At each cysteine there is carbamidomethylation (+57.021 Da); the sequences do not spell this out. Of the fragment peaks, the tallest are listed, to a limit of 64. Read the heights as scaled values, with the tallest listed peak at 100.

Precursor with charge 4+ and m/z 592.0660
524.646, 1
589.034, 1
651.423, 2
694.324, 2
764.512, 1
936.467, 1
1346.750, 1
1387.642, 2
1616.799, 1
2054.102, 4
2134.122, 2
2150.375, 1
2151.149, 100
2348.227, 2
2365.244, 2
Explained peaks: y5 = 651.423, y6 = 764.512, y11 = 1346.750, y16 = 2054.102, y17 = 2151.149, y17-NH3 = 2134.122, precursor = 2365.244
Putative peptide: DVPENLHK(+86.04)MAEHNLLLHLR
Chance of being right: 0.35
Could also be: none found
Neutral mass: 2364.235 Da

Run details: The analysed material came from Mus musculus. The sample: material: kidney. For digestion, trypsin was used. Tandem mass spectra were obtained on timsTOF Pro. Fragment peaks have been charge-reduced to 1+ wherever their charge could be determined.